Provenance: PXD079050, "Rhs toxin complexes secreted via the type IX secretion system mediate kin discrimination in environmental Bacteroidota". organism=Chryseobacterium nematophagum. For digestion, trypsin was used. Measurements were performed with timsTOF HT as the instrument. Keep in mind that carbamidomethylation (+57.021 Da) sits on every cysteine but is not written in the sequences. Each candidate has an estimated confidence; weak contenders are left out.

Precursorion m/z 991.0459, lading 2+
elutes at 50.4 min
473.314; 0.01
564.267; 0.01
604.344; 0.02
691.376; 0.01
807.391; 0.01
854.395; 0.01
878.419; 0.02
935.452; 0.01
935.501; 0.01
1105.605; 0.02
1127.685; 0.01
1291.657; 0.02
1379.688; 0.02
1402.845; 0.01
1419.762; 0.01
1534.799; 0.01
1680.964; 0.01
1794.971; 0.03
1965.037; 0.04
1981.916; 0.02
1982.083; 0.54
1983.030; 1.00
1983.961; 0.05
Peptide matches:
- SVDNYKFGLNLASVGLGVK, probability 60%
Annotated peaks: {"1794.97": "y17", "854.40": "b7", "473.31": "y5", "1127.69": "y12", "1402.85": "y14"}
Probably co-isolated: TSIFDKDAGIMLSPNFVK, 2+, precursor 992.02. Ions: b5 564.27, y5 604.34, y6 691.38, b7 807.39, b9 935.45, y8 935.50, y10 1105.61, b13 1379.69, y13 1419.76, y14 1534.80